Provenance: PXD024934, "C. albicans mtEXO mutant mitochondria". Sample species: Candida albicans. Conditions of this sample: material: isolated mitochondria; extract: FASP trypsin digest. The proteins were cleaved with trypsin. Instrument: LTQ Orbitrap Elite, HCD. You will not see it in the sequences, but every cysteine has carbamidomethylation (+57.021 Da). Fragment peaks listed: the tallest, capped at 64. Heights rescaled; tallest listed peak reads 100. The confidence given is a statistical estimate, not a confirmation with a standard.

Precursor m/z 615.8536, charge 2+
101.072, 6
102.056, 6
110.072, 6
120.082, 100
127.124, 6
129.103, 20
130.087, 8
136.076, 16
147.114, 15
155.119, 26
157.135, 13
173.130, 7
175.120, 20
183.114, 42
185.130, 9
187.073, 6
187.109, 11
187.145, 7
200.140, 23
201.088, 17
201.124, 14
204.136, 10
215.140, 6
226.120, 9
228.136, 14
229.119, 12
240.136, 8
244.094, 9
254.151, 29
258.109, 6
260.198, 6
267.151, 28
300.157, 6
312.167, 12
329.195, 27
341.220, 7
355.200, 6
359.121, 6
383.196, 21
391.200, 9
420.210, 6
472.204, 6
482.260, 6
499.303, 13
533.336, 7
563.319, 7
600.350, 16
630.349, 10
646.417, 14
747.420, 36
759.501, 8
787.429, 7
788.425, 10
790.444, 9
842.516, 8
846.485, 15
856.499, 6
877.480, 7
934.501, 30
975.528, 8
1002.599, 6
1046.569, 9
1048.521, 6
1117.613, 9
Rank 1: IDDQILTTAIK - good, 90%
Modifications: none | Formula: C54H95N13O19 | Calculated monoisotopic mass: 1229.6867 Da | Mass error: +4.8 ppm | Share of listed intensity explained: 15% | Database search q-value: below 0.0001
Peak identities:
101.072, 6 = imm(Q)
102.056, 6 = ?
110.072, 6 = ?
120.082, 100 = ?
127.124, 6 = ?
129.103, 20 = y1-18
130.087, 8 = y1-17
136.076, 16 = ?
147.114, 15 = y1
155.119, 26 = ?
157.135, 13 = ?
173.130, 7 = ?
175.120, 20 = ?
183.114, 42 = ?
185.130, 9 = ?
187.073, 6 = ?
187.109, 11 = ?
187.145, 7 = ?
200.140, 23 = ?
201.088, 17 = ?
201.124, 14 = a2
204.136, 10 = ?
215.140, 6 = ?
226.120, 9 = ?
228.136, 14 = ?
229.119, 12 = b2
240.136, 8 = ?
244.094, 9 = ?
254.151, 29 = ?
258.109, 6 = ?
260.198, 6 = y2
267.151, 28 = ?
300.157, 6 = ?
312.167, 12 = ?
329.195, 27 = ?
341.220, 7 = ?
355.200, 6 = ?
359.121, 6 = ?
383.196, 21 = ?
391.200, 9 = ?
420.210, 6 = ?
472.204, 6 = b4
482.260, 6 = ?
499.303, 13 = ?
533.336, 7 = y5
563.319, 7 = ?
600.350, 16 = ?
630.349, 10 = ?
646.417, 14 = y6
747.420, 36 = ?
759.501, 8 = y7
787.429, 7 = ?
788.425, 10 = ?
790.444, 9 = ?
842.516, 8 = ?
846.485, 15 = ?
856.499, 6 = ?
877.480, 7 = ?
934.501, 30 = ?
975.528, 8 = ?
1002.599, 6 = ?
1046.569, 9 = ?
1048.521, 6 = ?
1117.613, 9 = y10
Probably mixed in: FFGSGGLSSTIR/2 at m/z 614.82, with y1 = 175.120, y5 = 563.319, y8 = 790.444, y9 = 877.480, y10 = 934.501